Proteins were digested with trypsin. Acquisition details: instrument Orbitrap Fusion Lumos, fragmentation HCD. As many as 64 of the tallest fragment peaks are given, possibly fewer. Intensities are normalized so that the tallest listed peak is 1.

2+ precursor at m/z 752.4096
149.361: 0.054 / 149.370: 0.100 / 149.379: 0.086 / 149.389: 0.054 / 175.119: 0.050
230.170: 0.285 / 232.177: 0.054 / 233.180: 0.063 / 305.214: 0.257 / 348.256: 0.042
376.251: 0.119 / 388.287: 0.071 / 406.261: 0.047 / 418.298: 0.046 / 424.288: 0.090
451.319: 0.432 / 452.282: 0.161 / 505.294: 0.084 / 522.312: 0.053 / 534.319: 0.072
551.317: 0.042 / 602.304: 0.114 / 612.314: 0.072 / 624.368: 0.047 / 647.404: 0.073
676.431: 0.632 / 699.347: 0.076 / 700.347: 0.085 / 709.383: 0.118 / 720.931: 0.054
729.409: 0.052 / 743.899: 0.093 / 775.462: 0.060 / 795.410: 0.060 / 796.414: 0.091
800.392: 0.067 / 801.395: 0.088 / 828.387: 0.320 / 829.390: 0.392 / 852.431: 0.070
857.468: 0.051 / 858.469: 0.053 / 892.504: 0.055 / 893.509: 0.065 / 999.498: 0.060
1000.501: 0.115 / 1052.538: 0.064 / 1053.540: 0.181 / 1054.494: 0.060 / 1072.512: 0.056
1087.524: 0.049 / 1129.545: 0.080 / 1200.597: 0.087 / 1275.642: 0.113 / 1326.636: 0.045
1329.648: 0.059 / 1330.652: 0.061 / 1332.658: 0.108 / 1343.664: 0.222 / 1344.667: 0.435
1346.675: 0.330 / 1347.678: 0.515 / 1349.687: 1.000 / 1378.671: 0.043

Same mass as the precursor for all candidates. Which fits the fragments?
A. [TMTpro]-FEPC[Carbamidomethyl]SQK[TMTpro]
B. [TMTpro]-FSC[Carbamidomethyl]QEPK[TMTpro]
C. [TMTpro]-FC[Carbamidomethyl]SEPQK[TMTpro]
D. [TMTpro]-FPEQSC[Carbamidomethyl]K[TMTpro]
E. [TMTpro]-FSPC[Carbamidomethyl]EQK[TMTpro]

C fits best. Totals of matched b and y ions: 3 for A, 4 for B, 8 for C, 3 for D and 4 for E.

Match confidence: very strong
Matched peaks:
451.319,y1
676.431,y3
892.504,y5
1052.538,y6
452.282,b1
612.314,b2
699.347,b3
828.387,b4
424.288,a1
800.392,a4
743.899,p-17^2
305.214,whole tag
Looks chimeric with: [TMTpro]-AEFGPPGPGAGSR, 2+, precursor 752.40. Ions: y1 175.119, b2 505.294, b4 709.383, y9 795.410, y10 852.431, y11 999.498